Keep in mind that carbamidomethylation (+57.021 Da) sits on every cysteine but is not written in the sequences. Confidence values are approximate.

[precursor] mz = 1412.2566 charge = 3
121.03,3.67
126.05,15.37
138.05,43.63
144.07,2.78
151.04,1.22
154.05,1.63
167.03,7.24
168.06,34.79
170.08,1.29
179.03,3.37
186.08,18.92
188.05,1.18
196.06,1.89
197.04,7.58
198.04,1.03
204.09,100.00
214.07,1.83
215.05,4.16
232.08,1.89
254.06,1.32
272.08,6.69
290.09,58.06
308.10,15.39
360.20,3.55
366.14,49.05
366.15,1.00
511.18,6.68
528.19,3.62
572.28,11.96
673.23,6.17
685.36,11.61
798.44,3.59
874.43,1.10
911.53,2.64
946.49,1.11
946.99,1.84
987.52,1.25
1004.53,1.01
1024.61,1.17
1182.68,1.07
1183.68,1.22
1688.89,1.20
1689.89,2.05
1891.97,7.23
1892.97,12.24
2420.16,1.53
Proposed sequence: YTGN(+2543.85)ASALLILPDQGR isolated at M+2 (0.90)
Molecular formula: C169H274N28O96
Calculated monoisotopic mass: 4231.7419 Da
Intensity explained: 84%
Backbone bonds with an ion: 7 of 15
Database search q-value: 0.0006
Source protein: Serine protease inhibitor A3K (Serpina3k, P07759)
Measured neutral mass: 4233.748 Da (M+2 peak)
Peaks accounted for: HexNAc fragment oxonium = 138.05, HexNAc fragment oxonium = 144.07, HexNAc-2H2O oxonium = 168.06, HexNAc-H2O oxonium = 186.08, HexNAc oxonium = 204.09, NeuGc-H2O oxonium = 290.09, NeuGc oxonium = 308.10, y3 = 360.20, HexHexNAc oxonium = 366.14, Hex2HexNAc oxonium = 528.19, y5 = 572.28, y6 = 685.36, y7 = 798.44, b9-17 = 874.43, y8 = 911.53, Y1^2 = 946.49, Y1^2 iso1 = 946.99, b10-17 = 987.52, b10 = 1004.53, y9 = 1024.61, y11 = 1182.68, y11 iso1 = 1183.68, Y0 = 1688.89, Y0 iso1 = 1689.89, Y1 = 1891.97, Y1 iso1 = 1892.97

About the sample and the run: Sample origin: Mus musculus. Digestion: trypsin. The data were collected using HCD fragmentation.